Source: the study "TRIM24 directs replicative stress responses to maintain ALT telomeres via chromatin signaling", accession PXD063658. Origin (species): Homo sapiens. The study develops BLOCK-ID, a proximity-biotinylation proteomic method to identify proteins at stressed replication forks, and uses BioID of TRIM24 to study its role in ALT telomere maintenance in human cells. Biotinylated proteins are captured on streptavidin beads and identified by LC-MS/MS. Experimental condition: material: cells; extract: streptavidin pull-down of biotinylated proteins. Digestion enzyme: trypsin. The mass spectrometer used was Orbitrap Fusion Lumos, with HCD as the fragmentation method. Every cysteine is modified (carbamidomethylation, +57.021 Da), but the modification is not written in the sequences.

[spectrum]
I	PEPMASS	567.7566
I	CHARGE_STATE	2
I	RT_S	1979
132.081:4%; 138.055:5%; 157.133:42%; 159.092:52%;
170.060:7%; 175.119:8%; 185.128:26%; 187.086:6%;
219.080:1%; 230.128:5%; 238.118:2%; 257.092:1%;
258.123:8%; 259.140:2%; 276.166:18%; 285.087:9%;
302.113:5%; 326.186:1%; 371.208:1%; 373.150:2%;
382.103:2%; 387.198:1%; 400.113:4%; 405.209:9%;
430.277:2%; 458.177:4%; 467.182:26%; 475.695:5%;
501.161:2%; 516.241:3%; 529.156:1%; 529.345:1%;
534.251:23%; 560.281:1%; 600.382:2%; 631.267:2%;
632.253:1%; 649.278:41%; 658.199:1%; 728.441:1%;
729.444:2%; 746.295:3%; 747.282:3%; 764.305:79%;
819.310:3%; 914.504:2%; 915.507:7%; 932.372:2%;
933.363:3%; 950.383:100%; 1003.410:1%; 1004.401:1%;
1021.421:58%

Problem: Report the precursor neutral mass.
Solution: The expression (m/z − 1.00728) × 2 evaluates to 1133.499 Da.

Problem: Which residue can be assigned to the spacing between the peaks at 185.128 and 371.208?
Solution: A gap of 186.080 fits tryptophan (W), residue mass 186.079.

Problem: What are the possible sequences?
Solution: IAWDDEETR
Estimated confidence: high

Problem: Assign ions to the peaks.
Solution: 157.133 (a_2); 159.092 (imm(W)); 175.119 (y_1); 185.128 (b_2); 230.128 (int. AW-CO); 258.123 (int. AW); 259.140 (y_2-NH3); 276.166 (y_2); 302.113 (int. WD); 371.208 (b_3); 373.150 (int. AWD); 387.198 (y_3-H2O); 405.209 (y_3); 467.182 (y_7-NH3++); 475.695 (y_7++); 516.241 (y_4-H2O); 534.251 (y_4); 631.267 (y_5-H2O); 632.253 (y_5-NH3); 649.278 (y_5); 746.295 (y_6-H2O); 747.282 (y_6-NH3); 764.305 (y_6); 932.372 (y_7-H2O); 933.363 (y_7-NH3); 950.383 (y_7); 1003.410 (y_8-H2O); 1004.401 (y_8-NH3); 1021.421 (y_8)
Likely also present: AM[Oxidation]GEQAVALAR/2 at m/z 566.79, with 219.080 (b_2); 430.277 (y_4); 529.345 (y_5); 600.382 (y_6); 728.441 (y_7); 914.504 (y_9)